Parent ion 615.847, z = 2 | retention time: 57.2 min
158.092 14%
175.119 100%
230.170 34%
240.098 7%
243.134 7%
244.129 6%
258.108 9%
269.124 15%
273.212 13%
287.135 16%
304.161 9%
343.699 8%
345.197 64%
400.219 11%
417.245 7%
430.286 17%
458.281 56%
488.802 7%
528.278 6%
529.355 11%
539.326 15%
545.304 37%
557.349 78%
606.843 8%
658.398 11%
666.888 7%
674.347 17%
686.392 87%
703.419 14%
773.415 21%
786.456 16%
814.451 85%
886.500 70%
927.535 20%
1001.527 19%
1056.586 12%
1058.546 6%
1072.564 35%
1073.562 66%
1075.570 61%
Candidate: (tmt)-DLVEQLER
P(correct): 0.99
Monoisotopic mass: 1229.6819 Da
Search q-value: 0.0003
From protein: Dynein heavy chain, cytoplasmic (Dhc64C, P37276)
Position in protein: 3421-3428
Matched peaks: y1-NH3 (158.092), y1 (175.119), whole tag (230.170), EQ-H2O internal (240.098), LE internal (243.134), EQ internal (258.108), y2-NH3 (287.135), y2 (304.161), b1 (345.197), y3-NH3 (400.219), y3 (417.245), a2 (430.286), b2 (458.281), y4-NH3 (528.278), a3 (529.355), y4 (545.304), b3 (557.349), precursor-H2O++ (606.843), a4 (658.398), y5 (674.347), b4 (686.392), y6 (773.415), a5 (786.456), b5 (814.451), y7 (886.500), b6 (927.535), b7 (1056.586)

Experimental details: The biological material was derived from Drosophila melanogaster. Experimental condition: run type: fraction series; strain: w1118; material: thorax (skeletal muscle), male; mixed conditions: age 1 week and 8 weeks; fraction: 4. The protease used was trypsin. Which instrument and fragmentation? Orbitrap Fusion and HCD.